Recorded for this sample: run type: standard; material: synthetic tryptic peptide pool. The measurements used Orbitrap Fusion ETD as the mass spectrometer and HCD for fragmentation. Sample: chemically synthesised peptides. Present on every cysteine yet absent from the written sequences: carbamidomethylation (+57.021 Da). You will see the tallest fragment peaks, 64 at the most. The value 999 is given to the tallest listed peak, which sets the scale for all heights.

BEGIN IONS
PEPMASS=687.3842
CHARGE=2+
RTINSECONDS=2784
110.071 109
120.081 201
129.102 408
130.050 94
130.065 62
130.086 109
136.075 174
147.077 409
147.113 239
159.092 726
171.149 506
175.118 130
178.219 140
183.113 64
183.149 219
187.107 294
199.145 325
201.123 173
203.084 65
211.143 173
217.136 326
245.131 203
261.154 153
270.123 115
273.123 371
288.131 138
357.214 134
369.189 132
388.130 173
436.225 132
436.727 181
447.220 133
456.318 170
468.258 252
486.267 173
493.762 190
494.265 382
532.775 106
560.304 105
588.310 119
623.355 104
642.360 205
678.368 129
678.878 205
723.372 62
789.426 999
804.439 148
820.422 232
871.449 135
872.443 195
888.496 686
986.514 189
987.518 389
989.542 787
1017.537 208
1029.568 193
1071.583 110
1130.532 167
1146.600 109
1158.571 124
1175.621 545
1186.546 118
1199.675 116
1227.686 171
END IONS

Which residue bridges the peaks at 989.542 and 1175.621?
The two peaks differ by 186.079; this matches tryptophan (W), residue mass 186.079.

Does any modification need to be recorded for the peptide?
Negative.

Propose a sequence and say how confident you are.
VVWTVFREPIQ
Probability correct: 0.99
Next best: none found

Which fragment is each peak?
120.081: imm. F, 130.050: y1-17, 147.077: y1, 159.092: imm. W, 171.149: a2, 183.113: TV-18 internal, 183.149: PI-28 internal, 199.145: b2, 201.123: TV internal, 211.143: PI internal, 270.123: WT-18 internal, 288.131: WT internal, 357.214: y3, 468.258: b4-18, 486.267: b4, 588.310: y9^2+, 642.360: y5, 678.368: parent-18^2+, 678.878: parent-17^2+, 789.426: y6, 888.496: b7, 989.542: y8, 1017.537: b8, 1175.621: y9, 1227.686: b10